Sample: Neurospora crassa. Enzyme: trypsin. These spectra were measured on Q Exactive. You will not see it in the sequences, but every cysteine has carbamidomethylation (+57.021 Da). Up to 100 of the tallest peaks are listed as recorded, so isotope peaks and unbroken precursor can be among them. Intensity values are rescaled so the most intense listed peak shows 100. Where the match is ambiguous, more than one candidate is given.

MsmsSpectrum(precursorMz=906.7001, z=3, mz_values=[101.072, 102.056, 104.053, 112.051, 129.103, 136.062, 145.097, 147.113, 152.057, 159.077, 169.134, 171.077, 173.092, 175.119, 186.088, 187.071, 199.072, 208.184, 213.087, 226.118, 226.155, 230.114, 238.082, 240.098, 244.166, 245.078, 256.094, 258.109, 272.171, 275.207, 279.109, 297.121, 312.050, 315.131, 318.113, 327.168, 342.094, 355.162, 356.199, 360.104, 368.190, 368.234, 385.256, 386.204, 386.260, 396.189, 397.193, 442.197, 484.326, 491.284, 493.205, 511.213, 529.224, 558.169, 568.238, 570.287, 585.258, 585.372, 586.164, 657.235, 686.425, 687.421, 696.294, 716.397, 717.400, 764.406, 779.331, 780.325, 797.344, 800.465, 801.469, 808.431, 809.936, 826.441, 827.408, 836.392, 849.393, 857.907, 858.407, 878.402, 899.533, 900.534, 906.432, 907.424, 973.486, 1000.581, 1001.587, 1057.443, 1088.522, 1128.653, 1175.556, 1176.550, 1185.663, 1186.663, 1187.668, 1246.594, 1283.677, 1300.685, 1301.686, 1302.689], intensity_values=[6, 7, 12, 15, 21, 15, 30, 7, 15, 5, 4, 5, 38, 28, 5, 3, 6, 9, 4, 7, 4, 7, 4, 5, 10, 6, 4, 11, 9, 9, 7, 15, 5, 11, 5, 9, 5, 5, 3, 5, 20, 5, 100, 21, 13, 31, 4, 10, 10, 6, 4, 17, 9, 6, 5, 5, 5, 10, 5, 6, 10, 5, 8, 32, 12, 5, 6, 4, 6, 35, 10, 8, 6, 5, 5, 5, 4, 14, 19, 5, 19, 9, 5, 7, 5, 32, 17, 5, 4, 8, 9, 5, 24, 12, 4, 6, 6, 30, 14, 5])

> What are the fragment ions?
y1 +K at 147.113, y2 +K at 275.207, y4 +TD at 491.284, y6 +PQ at 716.397, y8 +EQ at 973.486, y9 +D at 1088.522, y10 +S at 1175.556, y11 +A at 1246.594, b2 +TA at 173.092, y1-H2O at 129.103, y7-H2O at 826.441, b6-H3PO4 at 585.258, b10-H3PO4 at 1057.443, a2 at 145.097, a3 at 244.166, imm(Q) at 101.072, imm(E) at 102.056, imm(M) at 104.053, y6 isotope at 717.400, y10 isotope at 1176.550

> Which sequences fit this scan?
TAVS[Phospho]EDEDVEMADASDEQPQTDKK 0.95

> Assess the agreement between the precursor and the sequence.
The calculated m/z equals 906.7039; accordingly, the error equals -4.2 ppm.

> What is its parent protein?
PWWP domain-containing protein (crf4-3, Q7SH45), residues 320 to 343.

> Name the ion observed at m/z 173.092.
The annotation at m/z 173.092 is b2, which stands for the first 2 residues (TA), charge 1+.

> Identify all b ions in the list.
b2.